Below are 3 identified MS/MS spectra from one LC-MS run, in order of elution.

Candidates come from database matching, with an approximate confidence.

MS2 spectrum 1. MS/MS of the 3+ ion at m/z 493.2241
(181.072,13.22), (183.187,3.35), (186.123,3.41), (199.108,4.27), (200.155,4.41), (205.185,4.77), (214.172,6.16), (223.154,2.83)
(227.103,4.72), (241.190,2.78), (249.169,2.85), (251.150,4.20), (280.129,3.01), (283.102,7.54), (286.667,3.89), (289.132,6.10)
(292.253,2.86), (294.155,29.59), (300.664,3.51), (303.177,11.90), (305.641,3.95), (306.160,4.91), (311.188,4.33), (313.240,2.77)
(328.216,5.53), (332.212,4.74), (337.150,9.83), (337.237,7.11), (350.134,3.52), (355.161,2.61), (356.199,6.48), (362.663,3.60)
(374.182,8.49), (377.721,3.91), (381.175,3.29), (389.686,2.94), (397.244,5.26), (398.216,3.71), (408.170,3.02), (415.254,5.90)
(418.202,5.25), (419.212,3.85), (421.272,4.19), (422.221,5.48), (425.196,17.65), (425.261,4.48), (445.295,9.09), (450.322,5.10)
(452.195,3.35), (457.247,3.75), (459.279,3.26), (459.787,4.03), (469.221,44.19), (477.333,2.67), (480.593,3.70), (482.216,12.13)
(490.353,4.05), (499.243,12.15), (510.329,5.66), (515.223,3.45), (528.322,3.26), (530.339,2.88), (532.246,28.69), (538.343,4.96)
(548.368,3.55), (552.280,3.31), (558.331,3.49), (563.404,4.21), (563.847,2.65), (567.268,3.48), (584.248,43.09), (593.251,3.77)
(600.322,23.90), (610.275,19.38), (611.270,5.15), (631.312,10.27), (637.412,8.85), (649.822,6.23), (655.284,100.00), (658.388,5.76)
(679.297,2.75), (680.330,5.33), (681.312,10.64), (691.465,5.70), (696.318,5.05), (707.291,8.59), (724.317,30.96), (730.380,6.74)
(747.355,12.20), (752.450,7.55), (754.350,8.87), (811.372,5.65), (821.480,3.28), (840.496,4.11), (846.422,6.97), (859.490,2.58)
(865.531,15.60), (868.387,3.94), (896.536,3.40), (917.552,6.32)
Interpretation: [Carbamyl]-HIMGQNVADYMR (almost certain)
Bond coverage: 10 of 11; Neutral mass: 1476.650 Da
Assignments: 181.072 [b1], 289.132 [y2-NH3], 294.155 [b2], 305.641 [b5++], 306.160 [y2], 350.134 [int ADY], 362.663 [b6++], 425.196 [b3], 452.195 [y3-NH3], 469.221 [y3], 482.216 [b4], 584.248 [y4], 593.251 [b5-NH3], 610.275 [b5], 655.284 [y5], 696.318 [a6], 707.291 [b6-NH3], 724.317 [b6], 754.350 [y6]

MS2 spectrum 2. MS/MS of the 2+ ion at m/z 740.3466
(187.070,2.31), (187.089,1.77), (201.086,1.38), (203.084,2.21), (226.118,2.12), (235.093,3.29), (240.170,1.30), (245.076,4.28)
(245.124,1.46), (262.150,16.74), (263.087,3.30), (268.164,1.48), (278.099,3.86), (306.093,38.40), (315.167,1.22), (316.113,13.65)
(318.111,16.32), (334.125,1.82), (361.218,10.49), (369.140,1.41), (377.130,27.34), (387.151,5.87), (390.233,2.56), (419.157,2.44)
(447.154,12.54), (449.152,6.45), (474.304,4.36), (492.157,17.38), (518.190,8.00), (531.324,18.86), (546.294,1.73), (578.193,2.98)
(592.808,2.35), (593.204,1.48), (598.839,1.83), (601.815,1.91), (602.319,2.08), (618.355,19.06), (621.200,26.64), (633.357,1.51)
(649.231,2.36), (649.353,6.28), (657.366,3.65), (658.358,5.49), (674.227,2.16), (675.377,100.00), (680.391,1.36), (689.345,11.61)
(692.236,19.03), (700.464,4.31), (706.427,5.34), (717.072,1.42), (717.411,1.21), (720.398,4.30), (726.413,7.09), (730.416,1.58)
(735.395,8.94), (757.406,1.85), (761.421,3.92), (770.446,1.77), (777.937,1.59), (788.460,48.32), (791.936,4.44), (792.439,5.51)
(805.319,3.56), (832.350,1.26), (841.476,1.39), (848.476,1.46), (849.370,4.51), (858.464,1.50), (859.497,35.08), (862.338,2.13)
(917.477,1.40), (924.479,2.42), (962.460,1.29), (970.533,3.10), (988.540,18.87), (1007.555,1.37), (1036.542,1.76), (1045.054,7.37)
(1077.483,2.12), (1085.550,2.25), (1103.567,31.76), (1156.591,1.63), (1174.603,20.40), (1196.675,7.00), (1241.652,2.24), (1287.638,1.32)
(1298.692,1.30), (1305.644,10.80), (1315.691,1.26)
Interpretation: [Carbamyl]-MMADEALGSGLVSR (almost certain)
Bond coverage: 12 of 13; Neutral mass: 1478.679 Da
Assignments: 187.070 [int AD], 201.086 [int EA], 203.084 [int MA], 245.076 [int DE], 245.124 [y2-NH3], 262.150 [y2], 278.099 [a2], 306.093 [b2], 315.167 [int LGSG], 316.113 [int ADE], 318.111 [int MAD], 361.218 [y3], 377.130 [b3], 387.151 [int ADEA], 447.154 [int MADE], 474.304 [y4], 492.157 [b4], 531.324 [y5], 593.204 [a5], 618.355 [y6], 621.200 [b5], 657.366 [y7-H2O], 674.227 [b6-H2O], 675.377 [y7], 692.236 [b6], 770.446 [y8-H2O], 788.460 [y8], 805.319 [b7], 859.497 [y9], 862.338 [b8], 970.533 [y10-H2O], 988.540 [y10], 1085.550 [y11-H2O], 1103.567 [y11], 1156.591 [y12-H2O], 1174.603 [y12], 1287.638 [y13-H2O], 1305.644 [y13]

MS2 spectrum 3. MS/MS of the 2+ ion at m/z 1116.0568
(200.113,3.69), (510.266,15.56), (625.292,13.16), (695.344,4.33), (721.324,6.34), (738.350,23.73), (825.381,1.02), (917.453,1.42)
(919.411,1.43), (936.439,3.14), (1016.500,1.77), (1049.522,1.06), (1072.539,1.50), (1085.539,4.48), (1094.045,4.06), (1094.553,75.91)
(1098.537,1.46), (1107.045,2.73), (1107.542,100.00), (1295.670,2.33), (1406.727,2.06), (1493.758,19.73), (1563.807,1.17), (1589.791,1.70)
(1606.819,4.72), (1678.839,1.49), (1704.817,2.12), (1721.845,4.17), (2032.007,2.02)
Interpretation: [Carbamyl]-RPTPQDSPIFLPVDDTSFR (highly likely)
Bond coverage: 8 of 18; Neutral mass: 2230.099 Da
Assignments: 200.113 [b1], 510.266 [y4], 625.292 [y5], 721.324 [b6-NH3], 738.350 [b6], 825.381 [b7], 917.453 [y16++], 919.411 [y8-NH3], 936.439 [y8], 1016.500 [y18++], 1049.522 [y9], 1107.045 [precursor-H2O++], 1107.542 [precursor-NH3++], 1295.670 [b11], 1406.727 [y12], 1493.758 [y13], 1589.791 [b14-NH3], 1606.819 [b14], 1704.817 [b15-NH3], 1721.845 [b15], 2032.007 [y18]

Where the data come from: The origin of the sample is Homo sapiens. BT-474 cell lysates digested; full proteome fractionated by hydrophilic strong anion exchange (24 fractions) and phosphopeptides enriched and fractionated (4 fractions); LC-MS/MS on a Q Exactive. Enzyme used for proteolysis: trypsin. Method used for fragmentation: HCD.